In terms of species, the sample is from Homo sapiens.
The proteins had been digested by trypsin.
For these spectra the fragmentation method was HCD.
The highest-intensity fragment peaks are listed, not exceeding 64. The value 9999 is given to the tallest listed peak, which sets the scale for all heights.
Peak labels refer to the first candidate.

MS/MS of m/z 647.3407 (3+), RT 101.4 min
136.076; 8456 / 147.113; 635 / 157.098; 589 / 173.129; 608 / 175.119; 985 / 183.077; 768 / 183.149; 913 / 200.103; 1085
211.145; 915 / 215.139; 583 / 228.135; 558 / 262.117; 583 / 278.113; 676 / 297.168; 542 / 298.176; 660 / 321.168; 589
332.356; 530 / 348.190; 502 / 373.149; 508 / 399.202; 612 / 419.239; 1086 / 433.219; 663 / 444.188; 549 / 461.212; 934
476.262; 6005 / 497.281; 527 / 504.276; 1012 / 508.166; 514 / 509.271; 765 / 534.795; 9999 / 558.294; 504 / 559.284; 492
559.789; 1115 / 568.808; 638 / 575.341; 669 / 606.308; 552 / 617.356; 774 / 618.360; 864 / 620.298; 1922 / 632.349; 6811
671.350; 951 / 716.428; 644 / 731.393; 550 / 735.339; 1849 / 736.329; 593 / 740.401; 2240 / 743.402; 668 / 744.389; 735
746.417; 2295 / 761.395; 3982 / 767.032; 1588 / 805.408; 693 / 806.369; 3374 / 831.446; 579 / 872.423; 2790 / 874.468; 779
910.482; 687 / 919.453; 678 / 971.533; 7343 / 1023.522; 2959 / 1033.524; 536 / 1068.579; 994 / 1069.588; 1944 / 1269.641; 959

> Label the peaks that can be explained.
y1 175.119 | y3 419.239 | y4 476.262 | y6 632.349 | y7 761.395 | y8 874.468 | y9 971.533 | y10 1068.579 | y10++ 534.795 | y13 1269.641 | y15++ 740.401 | b2 200.103 | b5 461.212 | b7 671.350 | b10 872.423 | y5-NH3 558.294 | y15-H2O++ 731.393 | y16-NH3++ 805.408 | b2-NH3 183.077 | b5-NH3 444.188 | a5 433.219 | internal-GV 157.098 | internal-PL-CO 183.149 | internal-PL 211.145 | internal-GGF 262.117 | internal-PLS 298.176 | internal-PLSGGP 509.271

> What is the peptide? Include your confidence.
AQGGFPLSGGPPLEGVGPFR (firm)

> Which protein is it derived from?
Ubiquitin carboxyl-terminal hydrolase 42 (USP42, Q9H9J4), residues 1273 to 1292.

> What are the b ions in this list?
b2, b5, b7 and b10.

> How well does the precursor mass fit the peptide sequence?
The m/z should be 647.3390 in theory, so the error is +2.6 ppm.